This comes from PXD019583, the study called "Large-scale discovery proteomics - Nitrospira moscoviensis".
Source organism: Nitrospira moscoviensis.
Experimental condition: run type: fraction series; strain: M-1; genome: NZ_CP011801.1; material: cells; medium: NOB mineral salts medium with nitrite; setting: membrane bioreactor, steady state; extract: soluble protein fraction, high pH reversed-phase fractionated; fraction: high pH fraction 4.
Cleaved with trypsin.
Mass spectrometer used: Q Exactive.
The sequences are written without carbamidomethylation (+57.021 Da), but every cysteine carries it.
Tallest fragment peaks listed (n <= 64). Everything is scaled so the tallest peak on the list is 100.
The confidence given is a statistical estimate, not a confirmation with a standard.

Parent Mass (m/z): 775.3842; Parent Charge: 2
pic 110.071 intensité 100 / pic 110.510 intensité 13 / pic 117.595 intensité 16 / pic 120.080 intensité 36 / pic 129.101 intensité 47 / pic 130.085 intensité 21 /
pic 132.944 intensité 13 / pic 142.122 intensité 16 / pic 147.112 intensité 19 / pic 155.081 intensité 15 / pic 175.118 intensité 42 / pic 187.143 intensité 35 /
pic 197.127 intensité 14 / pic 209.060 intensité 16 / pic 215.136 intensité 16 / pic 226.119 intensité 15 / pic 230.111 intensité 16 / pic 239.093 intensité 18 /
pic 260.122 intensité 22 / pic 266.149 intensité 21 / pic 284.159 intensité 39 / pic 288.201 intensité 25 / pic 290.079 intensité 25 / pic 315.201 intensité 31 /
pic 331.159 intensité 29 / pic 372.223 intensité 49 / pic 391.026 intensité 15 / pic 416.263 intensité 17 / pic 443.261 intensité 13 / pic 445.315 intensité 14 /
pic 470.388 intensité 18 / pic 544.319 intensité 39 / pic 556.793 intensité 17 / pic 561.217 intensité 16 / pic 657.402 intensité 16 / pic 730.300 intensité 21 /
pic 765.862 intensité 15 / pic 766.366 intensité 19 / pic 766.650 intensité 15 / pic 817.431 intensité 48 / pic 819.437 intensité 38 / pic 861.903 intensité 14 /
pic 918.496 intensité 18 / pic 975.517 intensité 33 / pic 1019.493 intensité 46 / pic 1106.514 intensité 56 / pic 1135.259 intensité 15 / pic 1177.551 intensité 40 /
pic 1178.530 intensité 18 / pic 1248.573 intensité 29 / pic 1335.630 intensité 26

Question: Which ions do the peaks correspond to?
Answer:
- 175.118: y1 +R
- 416.263: y3 +LQ
- 544.319: y5 +GA
- 657.402: y6 +L
- 817.431: y7 +C
- 1019.493: y9 +SD
- 1106.514: y10 +S
- 1177.551: y11 +A
- 1335.630: y13 +SA
- 215.136: b2 +IT
- 197.127: b2-H2O
- 284.159: b3-H2O
- 187.143: a2
- 766.366: precursor-H2O++
- 230.111: internal SAA
- 260.122: internal TSA
- 331.159: internal TSAA

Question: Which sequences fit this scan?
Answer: ITSAASSDCLGALQR [99%]
Likely co-fragmented peptide: ECFHGVAFSAAGPAK, 2+, precursor 774.86. Ions: y1 147.112, b2 290.079, y3 315.201, y4 372.223, y5 443.261, b6 730.300, y9 819.437, y10 918.496, y11 975.517